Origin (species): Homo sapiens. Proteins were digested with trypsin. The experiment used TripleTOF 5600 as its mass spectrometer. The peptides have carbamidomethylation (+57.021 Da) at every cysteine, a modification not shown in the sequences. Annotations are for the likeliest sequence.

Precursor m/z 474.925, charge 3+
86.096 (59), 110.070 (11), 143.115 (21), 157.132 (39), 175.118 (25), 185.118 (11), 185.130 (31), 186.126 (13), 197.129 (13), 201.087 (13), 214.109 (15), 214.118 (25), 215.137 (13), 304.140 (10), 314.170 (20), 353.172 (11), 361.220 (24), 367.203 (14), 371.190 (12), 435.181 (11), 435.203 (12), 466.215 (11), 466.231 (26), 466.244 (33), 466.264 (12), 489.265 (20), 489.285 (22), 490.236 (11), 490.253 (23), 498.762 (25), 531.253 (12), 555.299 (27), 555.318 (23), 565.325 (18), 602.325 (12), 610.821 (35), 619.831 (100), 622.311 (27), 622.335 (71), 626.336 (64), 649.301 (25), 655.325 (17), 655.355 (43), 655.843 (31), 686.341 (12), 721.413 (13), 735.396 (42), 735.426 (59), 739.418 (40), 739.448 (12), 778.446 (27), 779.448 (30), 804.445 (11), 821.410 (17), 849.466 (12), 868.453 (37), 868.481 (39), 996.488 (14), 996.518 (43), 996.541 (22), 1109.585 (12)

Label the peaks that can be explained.
175.118 -> y1+ +R | 361.220 -> y3+ +SV | 489.285 -> y4+ +Q | 626.336 -> y5+ +H | 739.418 -> y6+ +L | 868.453 -> y7+ +E | 996.518 -> y8+ +Q | 498.762 -> y8++ | 1109.585 -> y9+ +I | 555.299 -> y9++ | 619.831 -> y10++ +E | 655.355 -> y11++ +A | 185.130 -> b2+ +LA | 314.170 -> b3+ +E | 555.318 -> b5+ +IQ | 721.413 -> y6-H2O+ | 490.253 -> y8-NH3++ | 610.821 -> y10-H2O++ | 157.132 -> a2+ | 201.087 -> int(AE) | 371.190 -> int(EIQ) | 86.096 -> L/I immonium | 110.070 -> H immonium

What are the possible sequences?
LAEIQELHQSVR (prob. 0.99)

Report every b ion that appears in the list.
b2, b3 and b5.

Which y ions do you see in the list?
y1, y3, y4, y5, y6, y7, y8, y9, y10 and y11.